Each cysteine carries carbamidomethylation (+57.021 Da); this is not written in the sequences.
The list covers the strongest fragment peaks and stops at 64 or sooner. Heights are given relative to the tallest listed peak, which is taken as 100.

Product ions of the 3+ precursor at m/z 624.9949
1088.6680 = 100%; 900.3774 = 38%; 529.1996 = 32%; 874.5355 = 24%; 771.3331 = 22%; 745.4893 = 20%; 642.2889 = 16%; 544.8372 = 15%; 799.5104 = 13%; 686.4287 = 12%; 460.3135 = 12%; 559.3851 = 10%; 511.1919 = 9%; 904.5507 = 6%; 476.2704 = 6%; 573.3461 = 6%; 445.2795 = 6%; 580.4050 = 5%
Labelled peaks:
m/z 460.3135: y4
m/z 559.3851: y5 +V
m/z 745.4893: y7 +SV
m/z 874.5355: y8 +E
m/z 529.1996: b4
m/z 642.2889: b5 +I
m/z 771.3331: b6 +E
m/z 900.3774: b7 +E
m/z 511.1919: b4-H2O
Putative peptide: (fo)-HFSEIEEVESVVSLLK (prob. 75%); or HFS(fo)EIEEVESVVSLLK (prob. 10%); or something else (prob. 15%)

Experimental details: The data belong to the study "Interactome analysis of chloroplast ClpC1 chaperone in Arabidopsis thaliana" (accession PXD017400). Material from Arabidopsis thaliana was analysed. Experimental condition: material: rosette leaf, StrepTactin affinity eluate. Digested with trypsin. Data acquired on Q Exactive.